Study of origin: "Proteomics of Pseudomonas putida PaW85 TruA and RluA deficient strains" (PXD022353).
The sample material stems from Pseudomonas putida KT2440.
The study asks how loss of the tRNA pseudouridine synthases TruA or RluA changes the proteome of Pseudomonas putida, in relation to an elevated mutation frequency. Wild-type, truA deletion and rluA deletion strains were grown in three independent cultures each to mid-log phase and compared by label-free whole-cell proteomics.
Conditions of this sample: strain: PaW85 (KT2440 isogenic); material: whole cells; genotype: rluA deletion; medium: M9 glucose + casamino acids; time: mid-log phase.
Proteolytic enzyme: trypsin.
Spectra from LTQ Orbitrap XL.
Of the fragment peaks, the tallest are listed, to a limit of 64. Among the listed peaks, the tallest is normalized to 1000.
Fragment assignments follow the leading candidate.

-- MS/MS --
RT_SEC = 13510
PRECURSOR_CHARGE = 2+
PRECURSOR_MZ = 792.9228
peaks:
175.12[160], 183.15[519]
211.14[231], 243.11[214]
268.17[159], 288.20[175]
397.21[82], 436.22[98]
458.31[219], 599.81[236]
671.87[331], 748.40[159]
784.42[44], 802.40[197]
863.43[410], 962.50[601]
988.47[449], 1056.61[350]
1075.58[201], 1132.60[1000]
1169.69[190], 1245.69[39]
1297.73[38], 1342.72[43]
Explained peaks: 175.12 y1+; 288.20 y2+; 748.40 y6+; 863.43 y7+; 962.50 y8+; 1075.58 y9+; 1132.60 y10+; 1245.69 y11+; 1342.72 y12+; 671.87 y12++; 243.11 b3+; 436.22 b5-NH3+; 784.42 precursor-NH3++; 183.15 int PL-CO; 211.14 int PL; 268.17 int PLG
Plausible peptides:
* AGNPLGLVDTMVELR (secure, 99%)
Intensity explained: 71%
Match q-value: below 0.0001
Protein match: Flagellar brake protein YcgR (ycgR, Q88EQ6)
Location: 186-200
Neutral mass: 1583.831 Da
Residues whose order the peaks leave open: A1-N3, T10-E13